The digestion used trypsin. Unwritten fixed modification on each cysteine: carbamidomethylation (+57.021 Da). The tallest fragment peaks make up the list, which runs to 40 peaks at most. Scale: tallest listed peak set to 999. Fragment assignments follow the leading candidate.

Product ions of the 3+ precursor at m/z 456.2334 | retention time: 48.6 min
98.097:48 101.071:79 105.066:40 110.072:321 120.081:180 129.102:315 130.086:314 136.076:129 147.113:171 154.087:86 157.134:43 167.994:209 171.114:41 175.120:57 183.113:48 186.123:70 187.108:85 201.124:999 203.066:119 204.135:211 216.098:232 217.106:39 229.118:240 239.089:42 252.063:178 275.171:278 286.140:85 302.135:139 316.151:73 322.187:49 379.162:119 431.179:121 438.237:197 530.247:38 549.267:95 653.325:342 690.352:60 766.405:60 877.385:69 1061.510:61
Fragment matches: 147.113 = y1 +K, 204.135 = y2 +G, 275.171 = y3 +A, 438.237 = y4 +Y, 653.325 = y6 +SQ, 766.405 = y7 +L, 229.118 = b2 +DL, 316.151 = b3 +S, 431.179 = b4 +D, 530.247 = b5 +V, 129.102 = y1-18, 130.086 = y1-17, 186.123 = y2-18, 187.108 = y2-17, 549.267 = y5-17, 201.124 = a2, 171.114 = internal VA, 203.066 = internal SD, 216.098 = internal SQ, 286.140 = internal DVA, 302.135 = internal SDV, 379.162 = internal SQY, 101.071 = Q immonium, 136.076 = Y immonium
Match: DLSDVALSQYAGK 99%
Mods: none
Monoisotopic mass: 1365.6776 Da
Backbone bonds with an ion: 10 of 12
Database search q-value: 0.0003
Precursor neutral mass: 1365.678 Da